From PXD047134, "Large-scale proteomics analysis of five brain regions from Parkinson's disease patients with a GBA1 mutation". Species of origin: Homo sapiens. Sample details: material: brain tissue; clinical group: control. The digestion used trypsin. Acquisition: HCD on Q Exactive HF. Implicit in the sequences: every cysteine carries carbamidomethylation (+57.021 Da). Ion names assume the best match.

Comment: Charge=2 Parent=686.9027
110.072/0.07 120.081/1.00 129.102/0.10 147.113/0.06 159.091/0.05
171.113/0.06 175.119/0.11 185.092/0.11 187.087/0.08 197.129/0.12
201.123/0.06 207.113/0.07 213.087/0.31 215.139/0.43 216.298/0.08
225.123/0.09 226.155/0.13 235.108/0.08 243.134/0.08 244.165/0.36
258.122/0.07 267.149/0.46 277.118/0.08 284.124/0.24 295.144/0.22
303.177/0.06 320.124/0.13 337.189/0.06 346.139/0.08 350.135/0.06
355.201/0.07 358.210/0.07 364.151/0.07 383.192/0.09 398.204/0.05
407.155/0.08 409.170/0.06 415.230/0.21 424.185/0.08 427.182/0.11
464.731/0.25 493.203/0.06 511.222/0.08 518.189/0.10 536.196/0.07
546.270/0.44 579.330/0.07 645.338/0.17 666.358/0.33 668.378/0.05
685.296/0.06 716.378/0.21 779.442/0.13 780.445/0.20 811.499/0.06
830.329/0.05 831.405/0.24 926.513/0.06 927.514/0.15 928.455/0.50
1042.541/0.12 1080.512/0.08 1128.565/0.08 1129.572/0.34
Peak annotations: 175.119 (y1) | 358.210 (y7++) | 171.113 (b2) | 120.081 (imm(F))
Best match: VAVFQLVSSLPGR
How sure: 50%
Other contenders: other [50%]
Probable second peptide in the scan: ELSDFISYLQR (2+), giving 243.134 (b2) | 303.177 (y2) | 666.358 (y5) | 779.442 (y6) | 926.513 (y7) | 1128.565 (y9)